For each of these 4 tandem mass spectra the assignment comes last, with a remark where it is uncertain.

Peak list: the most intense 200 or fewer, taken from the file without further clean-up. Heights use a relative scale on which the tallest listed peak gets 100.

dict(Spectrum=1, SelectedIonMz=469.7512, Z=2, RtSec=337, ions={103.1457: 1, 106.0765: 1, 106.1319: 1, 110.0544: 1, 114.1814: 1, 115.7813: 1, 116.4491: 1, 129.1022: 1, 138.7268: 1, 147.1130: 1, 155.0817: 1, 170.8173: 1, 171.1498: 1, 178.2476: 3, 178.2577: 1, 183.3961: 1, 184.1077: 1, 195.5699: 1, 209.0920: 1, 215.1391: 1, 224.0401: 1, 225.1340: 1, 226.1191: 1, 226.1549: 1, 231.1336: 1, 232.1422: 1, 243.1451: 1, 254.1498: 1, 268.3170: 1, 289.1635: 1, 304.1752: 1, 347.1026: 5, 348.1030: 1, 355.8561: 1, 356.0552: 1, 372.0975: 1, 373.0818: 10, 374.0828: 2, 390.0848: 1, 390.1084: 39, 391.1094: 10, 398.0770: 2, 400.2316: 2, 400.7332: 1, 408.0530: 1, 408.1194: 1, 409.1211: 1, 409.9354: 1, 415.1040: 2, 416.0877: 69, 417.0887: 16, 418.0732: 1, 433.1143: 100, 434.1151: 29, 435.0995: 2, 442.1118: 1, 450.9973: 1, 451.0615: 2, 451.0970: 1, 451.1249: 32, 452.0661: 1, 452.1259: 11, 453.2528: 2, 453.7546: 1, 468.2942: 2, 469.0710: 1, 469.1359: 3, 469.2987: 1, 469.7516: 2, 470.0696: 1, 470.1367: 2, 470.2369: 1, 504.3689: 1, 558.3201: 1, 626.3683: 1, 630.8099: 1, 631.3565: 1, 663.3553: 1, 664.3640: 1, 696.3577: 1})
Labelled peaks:
129.1022,y1-H2O
147.1130,y1
225.1340,b3-H2O
226.1191,b3-NH3
243.1451,b3
469.7516,prec²⁺
663.3553,b7
696.3577,y6
Assignment: GGKSIYGEK, 40%

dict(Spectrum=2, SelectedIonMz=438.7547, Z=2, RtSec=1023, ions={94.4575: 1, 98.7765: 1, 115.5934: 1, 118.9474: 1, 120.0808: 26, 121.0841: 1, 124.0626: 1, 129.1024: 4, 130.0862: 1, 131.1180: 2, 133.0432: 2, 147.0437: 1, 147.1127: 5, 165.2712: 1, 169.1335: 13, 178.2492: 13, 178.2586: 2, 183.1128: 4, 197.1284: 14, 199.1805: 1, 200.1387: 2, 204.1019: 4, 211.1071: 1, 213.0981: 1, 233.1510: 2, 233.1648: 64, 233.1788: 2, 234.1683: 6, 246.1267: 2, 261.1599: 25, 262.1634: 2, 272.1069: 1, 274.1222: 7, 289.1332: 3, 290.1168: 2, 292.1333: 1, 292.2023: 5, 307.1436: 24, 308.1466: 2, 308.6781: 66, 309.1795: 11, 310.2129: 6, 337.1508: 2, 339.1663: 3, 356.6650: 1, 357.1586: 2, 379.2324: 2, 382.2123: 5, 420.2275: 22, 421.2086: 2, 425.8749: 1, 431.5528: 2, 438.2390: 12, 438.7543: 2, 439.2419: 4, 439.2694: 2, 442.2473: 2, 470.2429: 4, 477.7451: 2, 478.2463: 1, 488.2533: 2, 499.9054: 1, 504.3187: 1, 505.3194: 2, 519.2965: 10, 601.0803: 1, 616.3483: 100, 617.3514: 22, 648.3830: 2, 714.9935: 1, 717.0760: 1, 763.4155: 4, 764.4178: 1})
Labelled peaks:
120.0808,imm(F)
121.0841,imm(F)+i
129.1024,y1-H2O
130.0862,y1-NH3
133.0432,imm(C(cam))
147.1127,y1
169.1335,int. PV-CO
197.1284,int. PV
233.1648,a2
234.1683,a2+i
246.1267,int. LC(+57.02)-CO
261.1599,b2
262.1634,b2+i
274.1222,int. LC(+57.02)
289.1332,y2-H2O
290.1168,y2-NH3
307.1436,y2
308.1466,y2+i
308.6781,y5²⁺
309.1795,y5²⁺+i
310.2129,int. PVL
382.2123,y6²⁺
420.2275,y3
438.7543,prec²⁺
470.2429,int. PVLC(+57.02)
519.2965,y4
616.3483,y5
617.3514,y5+i
763.4155,y6
764.4178,y6+i
Assignment: IFPVLC(+57.02)K, 99%
Modified residues: carbamidomethylation on C6
Backbone bonds with an ion: 6 of 6
Residues the ladder does not order: none

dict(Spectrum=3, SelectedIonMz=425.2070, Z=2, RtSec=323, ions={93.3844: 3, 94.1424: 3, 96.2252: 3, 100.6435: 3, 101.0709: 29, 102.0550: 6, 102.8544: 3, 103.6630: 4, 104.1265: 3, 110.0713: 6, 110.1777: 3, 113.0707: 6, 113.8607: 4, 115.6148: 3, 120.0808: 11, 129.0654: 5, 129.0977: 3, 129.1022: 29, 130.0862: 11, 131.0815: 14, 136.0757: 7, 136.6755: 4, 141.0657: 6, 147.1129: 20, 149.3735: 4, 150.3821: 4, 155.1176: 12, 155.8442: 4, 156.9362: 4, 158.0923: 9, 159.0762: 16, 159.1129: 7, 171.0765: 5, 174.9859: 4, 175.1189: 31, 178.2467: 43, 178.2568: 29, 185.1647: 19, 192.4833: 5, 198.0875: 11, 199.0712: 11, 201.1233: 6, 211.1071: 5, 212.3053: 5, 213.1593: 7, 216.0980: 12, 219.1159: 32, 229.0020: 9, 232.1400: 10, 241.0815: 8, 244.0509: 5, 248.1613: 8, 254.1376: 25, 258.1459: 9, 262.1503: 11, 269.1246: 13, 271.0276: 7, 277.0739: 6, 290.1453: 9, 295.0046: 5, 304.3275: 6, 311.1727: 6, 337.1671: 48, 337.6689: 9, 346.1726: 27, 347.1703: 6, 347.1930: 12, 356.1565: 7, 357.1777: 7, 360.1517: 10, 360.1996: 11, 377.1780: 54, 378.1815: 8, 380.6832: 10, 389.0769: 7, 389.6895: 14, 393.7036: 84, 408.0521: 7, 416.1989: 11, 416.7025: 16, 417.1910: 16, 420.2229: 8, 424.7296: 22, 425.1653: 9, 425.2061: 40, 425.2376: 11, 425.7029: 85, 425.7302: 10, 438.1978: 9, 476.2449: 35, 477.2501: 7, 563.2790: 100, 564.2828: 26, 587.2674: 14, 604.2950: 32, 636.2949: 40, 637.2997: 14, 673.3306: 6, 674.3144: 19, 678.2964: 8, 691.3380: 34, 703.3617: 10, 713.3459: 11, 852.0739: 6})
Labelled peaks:
102.0550,imm(E)
131.0815,a2
141.0657,b2-H2O
158.0923,y1-NH3
159.0762,b2
175.1189,y1
198.0875,b3-H2O
216.0980,b3
262.1503,y2
269.1246,b4-H2O
337.1671,y7-H2O²⁺
337.6689,y7-H2O²⁺+i
346.1726,y7²⁺
416.1989,prec-H2O²⁺
425.2061,prec²⁺
563.2790,y5
564.2828,y5+i
673.3306,y7-H2O
674.3144,y7-NH3
691.3380,y7
Assignment: GTGATAESR, 20%; alternatively TGSADGSVR, 15%
The evidence is split between these peptides.

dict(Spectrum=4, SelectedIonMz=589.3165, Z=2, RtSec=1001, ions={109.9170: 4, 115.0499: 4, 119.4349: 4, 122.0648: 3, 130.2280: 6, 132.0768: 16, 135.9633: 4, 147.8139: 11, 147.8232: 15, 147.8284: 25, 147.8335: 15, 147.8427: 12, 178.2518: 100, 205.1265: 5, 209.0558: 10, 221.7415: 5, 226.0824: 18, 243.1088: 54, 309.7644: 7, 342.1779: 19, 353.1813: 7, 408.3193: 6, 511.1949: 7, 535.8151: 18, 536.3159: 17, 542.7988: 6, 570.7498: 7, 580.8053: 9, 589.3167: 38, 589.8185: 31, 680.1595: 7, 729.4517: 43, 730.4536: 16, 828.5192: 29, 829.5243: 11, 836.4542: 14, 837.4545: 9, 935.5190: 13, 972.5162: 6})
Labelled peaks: none
Assignment: unidentified

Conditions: Species: Homo sapiens. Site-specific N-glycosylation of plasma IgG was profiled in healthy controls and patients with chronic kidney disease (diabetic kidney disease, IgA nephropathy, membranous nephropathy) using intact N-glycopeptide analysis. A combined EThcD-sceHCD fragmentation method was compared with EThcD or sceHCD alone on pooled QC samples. Proteolytic enzyme: trypsin. The instrument was Orbitrap Fusion Lumos, and the fragmentation method was HCD.